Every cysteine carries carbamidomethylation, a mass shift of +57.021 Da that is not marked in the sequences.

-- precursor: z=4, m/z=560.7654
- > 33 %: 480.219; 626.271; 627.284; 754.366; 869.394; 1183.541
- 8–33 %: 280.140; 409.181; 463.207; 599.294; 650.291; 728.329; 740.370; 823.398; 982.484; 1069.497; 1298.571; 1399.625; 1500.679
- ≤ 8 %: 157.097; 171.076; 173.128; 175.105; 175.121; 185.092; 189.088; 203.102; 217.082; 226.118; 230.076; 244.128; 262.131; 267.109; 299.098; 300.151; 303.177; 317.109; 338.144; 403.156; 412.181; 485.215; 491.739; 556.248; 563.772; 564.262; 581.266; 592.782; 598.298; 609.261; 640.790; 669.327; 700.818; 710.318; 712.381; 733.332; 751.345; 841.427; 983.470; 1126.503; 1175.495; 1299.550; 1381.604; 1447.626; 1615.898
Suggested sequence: AAHEAFITTDGGSLDKYCQR
Certainty: 99%
PTMs: only the fixed ones; Formula: C95H146N28O33S; Theoretical neutral mass: 2239.0328 Da; Precursor error: -0.1 ppm; Share of listed intensity explained: 85%; Cleavages seen: 17 of 19; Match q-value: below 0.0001; Protein match: ubiquitinyl hydrolase 1 (SMACR_01285, A0A8S8ZWC0); Protein positions: 398-417; Observed mass: 2239.032 Da
Labelled peaks:
y1 175.121
int(TT-H2O) 185.092
int(TD-CO) 189.088
int(TT) 203.102
int(TD) 217.082
int(DGG) 230.076
int(DK) 244.128
b3-H2O 262.131
int(HE) 267.109
b3 280.140
y2 303.177
int(DGGS) 317.109
int(AHE) 338.144
b4 409.181
y3 463.207
b5 480.219
int(HEAF) 485.215
y7(2+) 491.739
y9(2+) 563.772
a6 599.294
y4 626.271
b6 627.284
y11-H2O(2+) 640.790
a7 712.381
b7 740.370
y5 754.366
b8-H2O 823.398
b8 841.427
y6 869.394
y7 982.484
y8 1069.497
y10 1183.541
y11 1298.571
y12-H2O 1381.604
y12 1399.625
y13 1500.679

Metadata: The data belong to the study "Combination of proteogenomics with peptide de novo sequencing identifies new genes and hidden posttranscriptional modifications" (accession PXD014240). Source organism: Sordaria macrospora. Recorded for this sample: strain: R19027 (wild type); genotype: wild type; genome: PRJNA391581; material: mycelium; time: 7 days; medium: BMM liquid medium; method: trypsin digestion, pH 8. The digest was prepared with trypsin.